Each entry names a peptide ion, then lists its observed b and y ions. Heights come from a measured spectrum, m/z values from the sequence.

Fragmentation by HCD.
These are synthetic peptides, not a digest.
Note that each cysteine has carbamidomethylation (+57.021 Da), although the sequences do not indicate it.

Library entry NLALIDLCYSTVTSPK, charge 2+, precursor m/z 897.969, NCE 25
228.134 55 b(2)
244.166 12 y(2)
299.171 81 b(3)
331.198 7 y(3)
412.255 58 b(4)
432.245 11 y(4)
525.340 11 b(5)
640.366 10 b(6)
719.393 13 y(7)
748.887 8 y(13)²⁺
784.405 8 y(14)²⁺
882.457 22 y(8)
1042.487 38 y(9)
1155.571 27 y(10)
1270.598 100 y(11)
1383.682 70 y(12)
1496.766 37 y(13)
1567.804 18 y(14)

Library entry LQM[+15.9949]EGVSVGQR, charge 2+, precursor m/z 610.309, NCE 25
175.119 7 y(1)
242.150 91 b(2)
303.178 4 y(2)
360.199 39 y(3)
389.185 22 b(3)
459.267 15 y(4)
489.737 39 y(9)²⁺
518.228 13 b(4)
546.299 70 y(5)
553.767 37 y(10)²⁺
575.249 4 b(5)
645.368 13 y(6)
674.318 13 b(6)
702.389 46 y(7)
761.350 2 b(7)
831.432 41 y(8)
860.418 4 b(8)
978.467 100 y(9)

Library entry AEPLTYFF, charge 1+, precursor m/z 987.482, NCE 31
201.087 39 b(2)
298.140 65 b(3)
313.155 100 y(2)
411.224 30 b(4)
512.271 43 b(5)
675.335 41 b(6)
787.403 69 y(6)

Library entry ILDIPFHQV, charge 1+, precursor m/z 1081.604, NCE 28
342.202 12 b(3)
383.204 41 y(3)
455.286 3 b(4)
530.272 3 y(4)
627.325 100 y(5)
740.409 31 y(6)
836.466 15 b(7)
855.436 7 y(7)
964.525 20 b(8)

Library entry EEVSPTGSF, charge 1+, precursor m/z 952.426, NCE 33
166.086 5 y(1)
253.118 7 y(2)
259.092 16 b(2)
310.140 5 y(3)
358.161 6 b(3)
411.187 11 y(4)
445.193 4 b(4)
508.240 100 y(5)
595.272 29 y(6)
700.315 5 b(7)

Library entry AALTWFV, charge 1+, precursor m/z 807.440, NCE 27
357.213 70 b(4)
451.234 58 y(3)
543.293 100 b(5)
552.282 35 y(4)
690.361 86 b(6)

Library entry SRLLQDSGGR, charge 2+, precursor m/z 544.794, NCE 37
175.119 38 y(1)
232.140 3 y(2)
244.140 13 b(2)
289.162 4 y(3)
357.224 7 b(3)
376.194 100 y(4)
470.309 10 b(4)
491.221 19 y(5)
501.278 3 y(9)²⁺
598.367 10 b(5)
619.279 28 y(6)
713.394 64 b(6)
732.363 31 y(7)
800.426 5 b(7)
845.448 39 y(8)
857.448 6 b(8)
914.469 12 b(9)

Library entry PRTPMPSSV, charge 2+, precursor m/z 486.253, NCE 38
118.086 23 y(1)
205.118 34 y(2)
226.634 4 b(4)²⁺
254.161 21 b(2)
292.150 7 y(3)
340.681 3 b(6)²⁺
355.209 12 b(3)
389.203 10 y(4)
452.262 3 b(4)
583.302 100 b(5)
680.355 2 b(6)
767.387 11 b(7)
854.419 4 b(8)
874.445 2 y(8)

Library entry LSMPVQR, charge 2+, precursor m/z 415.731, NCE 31
175.119 27 y(1)
201.123 100 b(2)
250.153 21 y(4)²⁺
303.178 25 y(2)
315.673 3 y(5)²⁺
332.164 2 b(3)
402.246 10 y(3)
429.217 16 b(4)
499.299 100 y(4)
528.285 5 b(5)
630.339 27 y(5)
717.371 42 y(6)

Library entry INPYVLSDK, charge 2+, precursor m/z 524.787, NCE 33
147.113 12 y(1)
228.134 27 b(2)
262.140 5 y(2)
349.172 22 y(3)
411.224 43 y(7)²⁺
462.256 36 y(4)
468.245 1 y(8)²⁺
561.324 32 y(5)
587.319 1 b(5)
724.388 26 y(6)
821.440 100 y(7)
935.483 9 y(8)

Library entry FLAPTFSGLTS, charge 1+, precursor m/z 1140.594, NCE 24
332.197 3 b(3)
530.297 6 b(5)
611.304 7 y(6)
677.366 18 b(6)
764.398 17 b(7)
809.404 100 y(8)
821.419 14 b(8)
880.441 38 y(9)
934.503 51 b(9)
1035.551 37 b(10)

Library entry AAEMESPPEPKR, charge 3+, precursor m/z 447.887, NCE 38
143.081 37 b(2)
175.119 24 y(1)
200.637 3 y(3)²⁺
272.124 10 b(3)
303.214 2 y(2)
313.685 24 y(5)²⁺
362.211 76 y(6)²⁺
400.267 54 y(3)
405.727 6 y(7)²⁺
529.309 10 y(4)
626.362 100 y(5)
723.415 50 y(6)
810.447 27 y(7)
939.489 12 y(8)
1070.530 1 y(9)